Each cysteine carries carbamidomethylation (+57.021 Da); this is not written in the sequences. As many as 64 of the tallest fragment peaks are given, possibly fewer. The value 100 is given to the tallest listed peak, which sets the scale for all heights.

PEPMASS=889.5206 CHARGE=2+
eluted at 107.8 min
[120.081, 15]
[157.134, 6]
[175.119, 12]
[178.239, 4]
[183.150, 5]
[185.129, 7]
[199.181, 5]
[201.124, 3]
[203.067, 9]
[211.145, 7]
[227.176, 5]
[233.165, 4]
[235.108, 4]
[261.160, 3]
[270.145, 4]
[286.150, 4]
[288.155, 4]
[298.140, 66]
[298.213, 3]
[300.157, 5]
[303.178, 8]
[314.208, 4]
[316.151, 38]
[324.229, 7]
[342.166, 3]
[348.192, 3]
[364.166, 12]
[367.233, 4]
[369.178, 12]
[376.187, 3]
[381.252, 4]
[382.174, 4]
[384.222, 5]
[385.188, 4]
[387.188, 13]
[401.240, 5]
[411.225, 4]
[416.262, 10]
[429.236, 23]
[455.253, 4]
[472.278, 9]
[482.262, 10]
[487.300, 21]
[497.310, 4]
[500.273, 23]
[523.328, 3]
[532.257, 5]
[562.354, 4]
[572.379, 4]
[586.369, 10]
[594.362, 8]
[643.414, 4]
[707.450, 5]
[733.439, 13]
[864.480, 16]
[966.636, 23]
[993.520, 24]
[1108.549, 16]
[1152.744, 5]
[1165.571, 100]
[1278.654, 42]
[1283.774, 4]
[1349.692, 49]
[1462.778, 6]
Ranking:
#1 FSFLMSVPIIAGAALLK (prob. 0.90)
PTMs: none
Formula: C86H140N18O20S
Calculated monoisotopic mass: 1777.0212 Da
Precursor mass error: +3.1 ppm
Intensity explained: 10%
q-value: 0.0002
Neutral mass: 1777.027 Da
Labelled peaks: [(966.64, "y10"), (120.08, "immonium F"), (364.17, "b3-H2O"), (1152.74, "y12"), (235.11, "b2"), (382.17, "b3"), (572.38, "y6"), (643.41, "y7"), (1283.77, "y13")]
Likely co-fragmented peptide: DSLIAIGDEMFVALQR/2 at m/z 889.46, with y1 175.12, b2 203.07, y2 303.18, b3 316.15, y3 416.26, b4 429.24, y4 487.30, b5 500.27, y5 586.37, y6 733.44, y7 864.48, y8 993.52, y9 1108.55, y10 1165.57, y11 1278.65, y12 1349.69, y13 1462.78

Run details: Sample species: Moorella thermoacetica ATCC 39073. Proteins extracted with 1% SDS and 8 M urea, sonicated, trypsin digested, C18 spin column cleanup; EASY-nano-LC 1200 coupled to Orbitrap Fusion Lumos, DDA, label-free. Recorded for this sample: strain: ATCC 39073. For digestion, trypsin was used. Mass spectrometer Orbitrap Fusion Lumos, fragmentation HCD.